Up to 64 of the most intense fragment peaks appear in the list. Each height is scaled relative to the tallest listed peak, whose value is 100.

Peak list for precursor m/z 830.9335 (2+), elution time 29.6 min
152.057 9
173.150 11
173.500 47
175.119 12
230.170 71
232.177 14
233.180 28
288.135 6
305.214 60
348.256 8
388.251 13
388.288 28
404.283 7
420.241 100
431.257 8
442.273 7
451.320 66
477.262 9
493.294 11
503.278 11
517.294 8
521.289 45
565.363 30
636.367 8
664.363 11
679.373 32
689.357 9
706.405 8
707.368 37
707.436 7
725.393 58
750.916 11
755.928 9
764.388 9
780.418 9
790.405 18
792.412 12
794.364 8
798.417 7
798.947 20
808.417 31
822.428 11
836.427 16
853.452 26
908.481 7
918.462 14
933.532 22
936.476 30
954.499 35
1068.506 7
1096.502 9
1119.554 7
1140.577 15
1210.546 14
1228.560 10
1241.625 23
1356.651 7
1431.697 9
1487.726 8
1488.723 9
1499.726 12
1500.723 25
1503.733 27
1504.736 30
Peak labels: TW internal = 288.135, whole tag = 305.214, b1 = 420.241, y1 = 451.320, a2 = 493.294, b2-H2O = 503.278, b2 = 521.289, y2 = 565.363, a3 = 679.373, b3-H2O = 689.357, b3 = 707.368, y3 = 725.393, a4 = 780.418, b4-H2O = 790.405, b4 = 808.417, precursor-NH3++ = 822.428, y4-NH3 = 836.427, y4 = 853.452, a5 = 908.481, b5-H2O = 918.462, b5 = 936.476, y5 = 954.499, a6 = 1068.506, b6 = 1096.502, y6 = 1140.577, b7 = 1210.546, y7 = 1241.625
Sequence: [+304.2071]-DTWTQC[+57.0215]NK[+304.2071] (confidence 99%)
Modifications: a TMTpro tag on the N-terminus, carbamidomethylation on C6 and a TMTpro tag on K8; Molecular formula: C59[13C]14H115N15[15N]4O22S; Calculated monoisotopic mass: 1659.8536 Da; Share of listed intensity explained: 57%; Cleavages seen: 7 of 7; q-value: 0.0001; Order not shown by the fragments: none

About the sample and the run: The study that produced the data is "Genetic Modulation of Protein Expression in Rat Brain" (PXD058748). The biological source of the sample is Rattus norvegicus. Recorded for this sample: material: whole brain. The digesting enzyme was trypsin. The peptide ions were fragmented by HCD; the mass spectrometer was Orbitrap Fusion.